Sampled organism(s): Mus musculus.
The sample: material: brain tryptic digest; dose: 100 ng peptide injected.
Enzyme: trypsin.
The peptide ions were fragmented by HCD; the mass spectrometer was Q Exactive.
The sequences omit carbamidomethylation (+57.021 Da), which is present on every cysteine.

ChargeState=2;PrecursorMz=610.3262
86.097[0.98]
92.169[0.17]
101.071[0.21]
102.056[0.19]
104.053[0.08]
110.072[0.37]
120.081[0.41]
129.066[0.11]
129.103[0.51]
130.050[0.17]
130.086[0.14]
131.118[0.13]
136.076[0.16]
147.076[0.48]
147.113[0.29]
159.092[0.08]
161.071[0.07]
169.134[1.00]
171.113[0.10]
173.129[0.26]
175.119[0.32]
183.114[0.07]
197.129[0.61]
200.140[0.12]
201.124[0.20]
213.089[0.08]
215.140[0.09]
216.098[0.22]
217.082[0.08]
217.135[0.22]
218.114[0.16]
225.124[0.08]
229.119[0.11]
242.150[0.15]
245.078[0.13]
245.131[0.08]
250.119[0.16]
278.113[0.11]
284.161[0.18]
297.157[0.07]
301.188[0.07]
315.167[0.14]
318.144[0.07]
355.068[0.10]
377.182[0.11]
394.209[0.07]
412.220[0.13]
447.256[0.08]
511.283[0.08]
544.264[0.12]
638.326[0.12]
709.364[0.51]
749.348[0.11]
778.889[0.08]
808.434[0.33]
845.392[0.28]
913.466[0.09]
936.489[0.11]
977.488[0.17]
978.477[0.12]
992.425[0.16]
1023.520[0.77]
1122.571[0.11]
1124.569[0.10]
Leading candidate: PVSQVASAGTFR (prob. 0.99)
Modified residues: none; Formula: C53H86N16O17; Precursor error: +1.8 ppm; Intensity explained: 41%; From protein: Isoform 2 of Synaptoporin (Synpr, Q8BGN8-2); Residues: 3-14; Residues whose order the peaks leave open: P1-V2, S7-F11
Peaks accounted for:
101.071: imm Q
120.081: imm F
169.134: a2
175.119: y1
197.129: b2
216.098: int SAG
284.161: b3
297.157: int VSQ-H2O
315.167: int VSQ
377.182: int AGTF
394.209: b4-H2O
412.220: b4
511.283: b5
638.326: y6
709.364: y7
808.434: y8
936.489: y9
1023.520: y10